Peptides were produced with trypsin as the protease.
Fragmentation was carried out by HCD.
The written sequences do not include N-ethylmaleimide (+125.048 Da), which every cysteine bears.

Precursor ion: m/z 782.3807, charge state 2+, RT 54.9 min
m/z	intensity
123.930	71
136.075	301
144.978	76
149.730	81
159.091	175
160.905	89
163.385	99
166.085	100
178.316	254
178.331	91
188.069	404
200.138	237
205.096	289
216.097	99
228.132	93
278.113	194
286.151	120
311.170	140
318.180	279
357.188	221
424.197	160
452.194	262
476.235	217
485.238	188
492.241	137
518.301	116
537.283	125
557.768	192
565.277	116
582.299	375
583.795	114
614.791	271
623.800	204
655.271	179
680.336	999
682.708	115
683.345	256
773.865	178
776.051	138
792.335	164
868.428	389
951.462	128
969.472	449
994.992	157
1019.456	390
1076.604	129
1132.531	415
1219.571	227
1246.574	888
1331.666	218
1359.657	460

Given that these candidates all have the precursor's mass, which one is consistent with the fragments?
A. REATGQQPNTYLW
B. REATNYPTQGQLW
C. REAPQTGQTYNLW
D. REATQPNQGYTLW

REAPQTGQTYNLW, labeled C.

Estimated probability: 99%
Fragment assignments:
680.336: b12++
1246.574: b11
1359.657: b12
969.472: b9
1132.531: b10
868.428: b8
582.299: b5
136.075: Imm-Y
205.096: y1
318.180: y2
614.791: b11-H2O++
683.345: b6
200.138: internal NL-CO
357.188: b3
1331.666: a12
476.235: b9-H2O++
623.800: b11++
278.113: internal YN
557.768: b10-H2O++
485.238: b9++
773.865: parent-NH3++
159.091: Imm-W
492.241: internal TYNL
951.462: b9-H2O
286.151: b2
565.277: b5-NH3
228.132: internal NL